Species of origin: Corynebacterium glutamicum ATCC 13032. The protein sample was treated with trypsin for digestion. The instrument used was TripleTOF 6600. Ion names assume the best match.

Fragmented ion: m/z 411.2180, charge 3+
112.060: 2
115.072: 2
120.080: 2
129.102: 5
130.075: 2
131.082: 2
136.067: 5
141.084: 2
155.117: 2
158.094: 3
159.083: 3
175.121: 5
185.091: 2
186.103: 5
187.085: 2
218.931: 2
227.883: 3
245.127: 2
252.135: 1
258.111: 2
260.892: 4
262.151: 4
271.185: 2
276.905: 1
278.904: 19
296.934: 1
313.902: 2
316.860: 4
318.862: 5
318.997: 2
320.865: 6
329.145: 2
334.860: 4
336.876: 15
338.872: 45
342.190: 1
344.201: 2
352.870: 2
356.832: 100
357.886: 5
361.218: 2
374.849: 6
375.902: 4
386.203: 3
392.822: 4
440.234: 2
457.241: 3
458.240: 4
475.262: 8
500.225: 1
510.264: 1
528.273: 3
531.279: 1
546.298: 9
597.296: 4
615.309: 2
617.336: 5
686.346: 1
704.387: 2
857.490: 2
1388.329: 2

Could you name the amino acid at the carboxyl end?
The residue is arginine (R).

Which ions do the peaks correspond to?
y1 +R 175.121, y2 +S 262.151, y3 +V 361.218, y4 +N 475.262, y5 +A 546.298, y6 +A 617.336, b4 386.203, b5 +A 457.241, b6 +A 528.273, b7 +S 615.309, b8 +A 686.346, y1-17 158.094, y2-17 245.127, y4-17 458.240, b4-17^2 185.091, b6-18 510.264, b7-18 597.296

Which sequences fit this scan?
* KAADAASAANVSR (prob. 99%)

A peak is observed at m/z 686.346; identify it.
Ion: b8. m/z: 686.346. Corresponds to the first 8 residues (KAADAASA), charge 1+.